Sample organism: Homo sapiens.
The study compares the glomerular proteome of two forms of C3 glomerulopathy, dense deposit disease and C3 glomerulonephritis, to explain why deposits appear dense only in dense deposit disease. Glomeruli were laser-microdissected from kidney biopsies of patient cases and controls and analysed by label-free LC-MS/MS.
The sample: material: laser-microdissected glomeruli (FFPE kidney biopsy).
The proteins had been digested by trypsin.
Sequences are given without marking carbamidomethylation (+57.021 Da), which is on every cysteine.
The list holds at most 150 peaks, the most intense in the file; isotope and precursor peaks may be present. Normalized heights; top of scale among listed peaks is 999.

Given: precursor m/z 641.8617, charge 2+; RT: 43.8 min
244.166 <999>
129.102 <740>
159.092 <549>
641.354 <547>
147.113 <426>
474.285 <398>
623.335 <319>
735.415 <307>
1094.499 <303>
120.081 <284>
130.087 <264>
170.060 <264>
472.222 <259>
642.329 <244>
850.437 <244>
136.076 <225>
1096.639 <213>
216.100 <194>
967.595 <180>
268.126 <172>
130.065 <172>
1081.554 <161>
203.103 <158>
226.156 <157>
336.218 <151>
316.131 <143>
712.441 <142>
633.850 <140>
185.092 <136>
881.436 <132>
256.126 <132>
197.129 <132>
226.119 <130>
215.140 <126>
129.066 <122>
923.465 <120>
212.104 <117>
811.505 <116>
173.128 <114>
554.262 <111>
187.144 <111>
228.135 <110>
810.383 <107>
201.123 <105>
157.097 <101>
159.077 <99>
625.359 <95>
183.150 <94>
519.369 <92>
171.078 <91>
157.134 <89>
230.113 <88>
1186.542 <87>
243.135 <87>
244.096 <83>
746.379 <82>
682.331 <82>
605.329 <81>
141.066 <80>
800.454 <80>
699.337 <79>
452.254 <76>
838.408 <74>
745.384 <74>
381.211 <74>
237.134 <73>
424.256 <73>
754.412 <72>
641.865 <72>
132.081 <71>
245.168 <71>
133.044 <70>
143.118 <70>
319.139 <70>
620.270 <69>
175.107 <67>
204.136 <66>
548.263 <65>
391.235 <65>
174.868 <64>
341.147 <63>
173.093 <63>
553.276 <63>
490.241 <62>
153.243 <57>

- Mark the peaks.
  y1 +K 147.113 | y2 +P 244.166 | y6 712.441 | y7 +V 811.505 | y8 +K[Formyl] 967.595 | y9 +E 1096.639 | b2 +WE 316.131 | b3 +K[Formyl] 472.222 | y1-H2O 129.102 | y1-NH3 130.087 | y2-H2O 226.156 | b4-H2O 553.276 | b4-NH3 554.262 | b6-NH3 810.383 | b7-NH3 923.465 | prec++ 641.865 | imm(W) 159.092 | y2 isotope 245.168

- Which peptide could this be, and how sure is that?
  WEK[Formyl]VQQLVPK
Confidence in the match: 0.90

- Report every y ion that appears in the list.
  y1, y2, y6, y7, y8 and y9.

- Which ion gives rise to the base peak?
  m/z 244.166 is labelled y2, which refers to the last 2 residues (PK), charge 1+.

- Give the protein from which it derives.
  Alpha-actinin-4 (ACTN4, O43707), residues 623 to 632.